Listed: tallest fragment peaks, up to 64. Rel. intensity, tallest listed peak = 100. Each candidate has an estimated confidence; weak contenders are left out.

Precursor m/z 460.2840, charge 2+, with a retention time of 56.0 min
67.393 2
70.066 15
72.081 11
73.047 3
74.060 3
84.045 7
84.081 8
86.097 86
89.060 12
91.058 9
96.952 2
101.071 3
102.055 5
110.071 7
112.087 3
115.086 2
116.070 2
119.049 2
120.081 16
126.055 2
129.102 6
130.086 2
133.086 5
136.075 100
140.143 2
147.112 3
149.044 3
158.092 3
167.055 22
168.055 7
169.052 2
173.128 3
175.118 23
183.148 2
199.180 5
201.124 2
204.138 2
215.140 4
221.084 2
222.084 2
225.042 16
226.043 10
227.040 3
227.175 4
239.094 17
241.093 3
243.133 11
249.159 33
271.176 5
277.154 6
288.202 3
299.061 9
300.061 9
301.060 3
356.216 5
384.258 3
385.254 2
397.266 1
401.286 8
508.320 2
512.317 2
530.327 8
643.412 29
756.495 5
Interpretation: YLLELLR
Confidence: 98%
Error: -0.4 ppm
Order taken from the database: none
Interpreted peaks: imm E-H2O at 84.045; imm L/I at 86.097; imm E at 102.055; imm R-NH3 at 112.087; imm Y at 136.075; y1-NH3 at 158.092; y1 at 175.118; internal-LL-CO at 199.180; internal-LE-CO at 215.140; internal-LL at 227.175; internal-LE at 243.133; a2 at 249.159; y2-NH3 at 271.176; b2 at 277.154; y2 at 288.202; internal-LLE at 356.216; y3-NH3 at 384.258; y3 at 401.286; y4-H2O at 512.317; y4 at 530.327; y5 at 643.412; y6 at 756.495

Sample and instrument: Proteins were subjected to digestion with trypsin. The technique used to fragment the peptides was HCD.